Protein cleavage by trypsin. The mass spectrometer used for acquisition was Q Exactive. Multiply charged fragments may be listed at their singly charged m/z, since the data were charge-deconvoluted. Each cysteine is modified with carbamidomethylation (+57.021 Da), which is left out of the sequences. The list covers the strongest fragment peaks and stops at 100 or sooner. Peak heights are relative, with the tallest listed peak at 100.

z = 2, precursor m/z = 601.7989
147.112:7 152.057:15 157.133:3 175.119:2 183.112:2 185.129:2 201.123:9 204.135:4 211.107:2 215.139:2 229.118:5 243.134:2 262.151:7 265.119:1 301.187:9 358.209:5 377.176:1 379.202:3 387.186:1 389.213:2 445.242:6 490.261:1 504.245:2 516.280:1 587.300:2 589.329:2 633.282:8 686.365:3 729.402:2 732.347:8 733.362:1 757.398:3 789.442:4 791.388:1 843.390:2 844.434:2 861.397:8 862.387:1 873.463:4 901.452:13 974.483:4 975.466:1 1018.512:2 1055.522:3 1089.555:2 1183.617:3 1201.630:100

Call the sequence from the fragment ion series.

A neutral mass of 1201.583 Da follows from the precursor at m/z 601.7989 with charge 2+.

y series, C-terminal residue first, counted from water plus a proton (19.018):
y1 175.119: +156.101 = R
y3 389.213: +214.094 = tentatively D + V, order unknown
y4 504.245: +115.032 = D
y5 633.282: +129.037 = E
y6 732.347: +99.065 = V
y7 861.397: +129.050 = E
y8 974.483: +113.086 = L/I
Subtracting the last y ion from MH+: 228.11 = tentatively D + L/I, or E + V, or M + P, order unknown

Sequence with mass gaps: [gap 228.11]LEVED[gap 214.094]R. Any L could be I.

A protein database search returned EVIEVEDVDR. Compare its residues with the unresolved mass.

228.11: EV, 228.111 by calculation
214.094: VD, 214.095 by calculation
The peptide's calculated mass is 1201.583 Da.

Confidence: very strong, 99%
Annotated peaks: a2 = 201.12, y6 = 732.35, y5 = 633.28, y7 = 861.40, b2 = 229.12, y8 = 974.48, y9-H2O = 1055.52, y1 = 175.12, y4 = 504.25, y7-H2O = 843.39, y3 = 389.21, b2-H2O = 211.11